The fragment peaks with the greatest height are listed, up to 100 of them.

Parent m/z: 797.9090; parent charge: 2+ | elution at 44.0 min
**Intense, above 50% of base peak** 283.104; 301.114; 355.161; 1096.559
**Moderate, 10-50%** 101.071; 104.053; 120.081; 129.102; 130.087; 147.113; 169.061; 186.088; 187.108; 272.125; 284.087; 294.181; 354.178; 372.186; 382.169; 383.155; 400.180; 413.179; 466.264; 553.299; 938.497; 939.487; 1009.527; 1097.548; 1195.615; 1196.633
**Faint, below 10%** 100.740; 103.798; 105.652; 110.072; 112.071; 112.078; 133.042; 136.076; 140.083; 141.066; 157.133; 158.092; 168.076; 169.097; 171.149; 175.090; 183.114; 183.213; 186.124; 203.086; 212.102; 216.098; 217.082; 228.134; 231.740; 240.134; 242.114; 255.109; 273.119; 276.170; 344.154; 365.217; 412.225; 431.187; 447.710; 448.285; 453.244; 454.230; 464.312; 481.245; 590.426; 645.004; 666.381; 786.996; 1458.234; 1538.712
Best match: QGDVVSAGNTISTAFK, 99%
PTMs: none | Calculated monoisotopic mass: 1593.7999 Da | Explained intensity: 69% | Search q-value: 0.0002 | From protein: FecR protein domain-containing protein (TPE_2136, S5ZW88) | Residues: 45-60 | Residues whose order the peaks leave open: Q1-G2, G8-T10
Fragment assignments: 301.114 -> b3; 1096.559 -> y11; 283.104 -> b3-H2O; 284.087 -> b3-NH3; 553.299 -> y5; 129.102 -> y1-H2O; 938.497 -> y9; 383.155 -> b4-NH3; 1009.527 -> y10; 400.180 -> b4; 1195.615 -> y12; 294.181 -> y2; 382.169 -> b4-H2O; 372.186 -> a4; 186.088 -> b2; 120.081 -> imm F; 147.113 -> y1; 101.071 -> a1; 272.125 -> int GDV; 169.061 -> b2-NH3; 466.264 -> y4; 187.108 -> int VS; 130.087 -> y1-NH3; 666.381 -> y6; 365.217 -> y3; 344.154 -> int AGNT; 168.076 -> b2-H2O; 481.245 -> b5-H2O; 169.097 -> int VS-H2O; 158.092 -> a2; 276.170 -> y2-H2O; 216.098 -> int NT; 273.119 -> a3

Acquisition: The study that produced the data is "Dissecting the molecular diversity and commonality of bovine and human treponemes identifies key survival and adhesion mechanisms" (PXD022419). Recorded for this sample: organism: Treponema pedis; material: cell pellet. The peptides come from proteins digested with trypsin. Instrument | Q Exactive.